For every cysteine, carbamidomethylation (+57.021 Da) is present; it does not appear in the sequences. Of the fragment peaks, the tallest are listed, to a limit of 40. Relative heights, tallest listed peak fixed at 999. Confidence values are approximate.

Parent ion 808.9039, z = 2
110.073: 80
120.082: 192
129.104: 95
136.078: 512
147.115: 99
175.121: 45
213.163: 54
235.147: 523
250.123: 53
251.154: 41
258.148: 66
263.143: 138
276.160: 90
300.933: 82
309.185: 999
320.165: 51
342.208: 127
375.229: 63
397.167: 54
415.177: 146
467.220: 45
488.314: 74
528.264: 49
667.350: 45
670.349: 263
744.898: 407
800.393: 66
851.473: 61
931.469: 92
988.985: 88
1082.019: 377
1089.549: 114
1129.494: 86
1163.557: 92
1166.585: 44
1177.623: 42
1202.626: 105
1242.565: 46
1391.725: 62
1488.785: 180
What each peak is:
- imm(H), 110.073
- y1-H2O, 129.104
- imm(Y), 136.078
- y1, 147.115
- a2, 250.123
- y2-H2O, 258.148
- y2, 276.160
- internal LDI, 342.208
- y3, 375.229
- b3-H2O, 397.167
- b3, 415.177
- y4, 488.314
- b4, 528.264
- y11 2+, 670.349
- precursor-NH3 2+, 800.393
- y9, 1089.549
- b9, 1129.494
- y10, 1202.626
Likeliest peptide: NYHLDEELDIVEK
How sure: near certain, 99%
Chemical formula: C71H109N17O26
Theoretical neutral mass: 1615.7730 Da
Precursor mass error: +12.5 ppm
Explained intensity: 37%
Backbone bonds with an ion: 7 of 12
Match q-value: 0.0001
Protein's organism: Carnobacterium maltaromaticum
Observed mass: 1615.793 Da
Probably co-isolated: VYGEDGGQMPPKEADALTEYVR (3+, m/z 809.06): y1 175.121, b2 263.143, b3 320.165, y5 667.350, y7 851.473, y10 1166.585, y12 1391.725, y13 1488.785

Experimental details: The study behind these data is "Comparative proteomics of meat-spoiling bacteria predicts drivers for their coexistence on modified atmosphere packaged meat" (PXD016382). Sample details: material: bacterial cells; medium: meat simulation medium; time: exponential growth phase. Digestion enzyme: trypsin. Data were collected with HCD fragmentation on Q Exactive HF-X.